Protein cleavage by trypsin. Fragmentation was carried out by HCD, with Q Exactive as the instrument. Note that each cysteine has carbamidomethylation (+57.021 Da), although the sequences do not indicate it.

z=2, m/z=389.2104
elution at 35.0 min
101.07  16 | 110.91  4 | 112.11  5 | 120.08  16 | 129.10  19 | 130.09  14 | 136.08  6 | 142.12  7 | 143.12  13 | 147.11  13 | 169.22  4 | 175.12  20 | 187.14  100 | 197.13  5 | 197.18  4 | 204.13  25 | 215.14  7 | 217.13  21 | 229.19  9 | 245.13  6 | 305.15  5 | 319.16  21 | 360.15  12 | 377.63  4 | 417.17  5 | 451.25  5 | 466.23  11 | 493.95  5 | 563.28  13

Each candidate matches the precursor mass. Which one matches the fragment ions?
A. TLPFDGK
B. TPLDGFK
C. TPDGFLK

The answer is TLPFDGK, option A.

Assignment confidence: very high, 99%
Ion assignments:
m/z 120.08: imm(F)
m/z 129.10: y1-H2O
m/z 130.09: y1-NH3
m/z 147.11: y1
m/z 187.14: a2
m/z 197.13: b2-H2O
m/z 204.13: y2
m/z 215.14: b2
m/z 217.13: internal PF-CO
m/z 245.13: internal PF
m/z 319.16: y3
m/z 360.15: internal PFD
m/z 466.23: y4
m/z 563.28: y5